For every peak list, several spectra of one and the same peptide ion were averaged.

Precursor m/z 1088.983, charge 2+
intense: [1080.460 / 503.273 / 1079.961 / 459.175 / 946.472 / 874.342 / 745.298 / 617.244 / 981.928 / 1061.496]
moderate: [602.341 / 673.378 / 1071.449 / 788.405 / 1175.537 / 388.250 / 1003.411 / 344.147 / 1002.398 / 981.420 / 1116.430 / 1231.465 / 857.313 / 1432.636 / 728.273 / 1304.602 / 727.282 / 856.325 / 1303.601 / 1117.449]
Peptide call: TNQDGTQEQNDGTDAVDIQK, high, 99%
Modified residues: none
Elemental formula: C85H137N27O40
Backbone bonds with an ion: 13 of 19
Order not fixed by the main ion series: T1-N2, Q3-D4, G5-T6, G12-T13, I18-K20
Identified fragments: {"y3": 388.25, "b4": 459.18, "y4": 503.27, "y5": 602.34, "b6": 617.24, "y6": 673.38, "b7-NH3": 728.27, "b7": 745.30, "y7": 788.41, "b8-H2O": 856.33, "b8-NH3": 857.31, "b8": 874.34, "y9": 946.47, "y18++": 981.42, "y18++ isotope": 981.93, "b9": 1002.40, "b9 isotope": 1003.41, "y10": 1061.50, "p-H2O++": 1079.96, "p-NH3++": 1080.46, "b10": 1116.43, "b10 isotope": 1117.45, "y11": 1175.54, "b11": 1231.47, "y12": 1303.60, "y12 isotope": 1304.60, "y13": 1432.64}

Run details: The sample derives from Zea mays. Fragmentation was carried out by CID.